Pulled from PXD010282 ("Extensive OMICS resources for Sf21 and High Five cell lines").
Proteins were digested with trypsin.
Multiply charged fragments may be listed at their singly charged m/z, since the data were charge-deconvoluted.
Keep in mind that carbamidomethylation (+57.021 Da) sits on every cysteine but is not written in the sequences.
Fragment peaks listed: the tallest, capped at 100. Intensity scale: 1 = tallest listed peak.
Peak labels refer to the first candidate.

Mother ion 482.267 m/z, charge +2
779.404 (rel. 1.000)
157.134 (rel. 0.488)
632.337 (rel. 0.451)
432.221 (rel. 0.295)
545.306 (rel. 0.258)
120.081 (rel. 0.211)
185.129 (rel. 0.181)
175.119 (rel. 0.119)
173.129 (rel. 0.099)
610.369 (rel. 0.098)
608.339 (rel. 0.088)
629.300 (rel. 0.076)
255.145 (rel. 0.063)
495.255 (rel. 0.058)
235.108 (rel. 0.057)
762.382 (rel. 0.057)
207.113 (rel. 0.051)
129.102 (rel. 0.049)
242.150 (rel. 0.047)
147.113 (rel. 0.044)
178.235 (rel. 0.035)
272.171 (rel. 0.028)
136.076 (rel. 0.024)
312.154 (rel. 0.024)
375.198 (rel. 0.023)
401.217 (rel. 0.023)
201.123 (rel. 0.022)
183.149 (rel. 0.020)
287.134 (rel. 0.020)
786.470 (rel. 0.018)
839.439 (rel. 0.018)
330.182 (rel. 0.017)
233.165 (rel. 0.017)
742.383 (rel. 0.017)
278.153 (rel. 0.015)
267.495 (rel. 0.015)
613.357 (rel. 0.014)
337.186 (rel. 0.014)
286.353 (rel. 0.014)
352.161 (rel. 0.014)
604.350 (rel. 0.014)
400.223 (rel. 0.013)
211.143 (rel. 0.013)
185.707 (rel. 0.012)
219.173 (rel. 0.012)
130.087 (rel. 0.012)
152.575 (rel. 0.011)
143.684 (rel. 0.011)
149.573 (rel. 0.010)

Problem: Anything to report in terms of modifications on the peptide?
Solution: No, nothing to report.

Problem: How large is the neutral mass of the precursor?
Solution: First m/z − 1.00728, then × 2: 962.519 Da.

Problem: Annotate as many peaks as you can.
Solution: y7 = 779.404, a2 = 157.134, y6 = 632.337, y4 = 432.221, y5 = 545.306, imm(F) = 120.081, b2 = 185.129, y1 = 175.119, internal SL-CO = 173.129, internal FS = 235.108, y7-NH3 = 762.382, internal FS-CO = 207.113, internal LGA = 242.150, y3 = 375.198, b4-H2O = 401.217, internal SL = 201.123, y2-NH3 = 287.134

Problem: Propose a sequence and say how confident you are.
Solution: AIFSLGAER - 0.99

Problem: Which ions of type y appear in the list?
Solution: y1, y3, y4, y5, y6 and y7.

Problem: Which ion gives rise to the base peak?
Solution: It is y7 at m/z 779.404: the last 7 residues (FSLGAER), charge 1+.

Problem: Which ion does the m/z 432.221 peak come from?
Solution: m/z 432.221 corresponds to y4, i.e. the last 4 residues (GAER), charge 1+.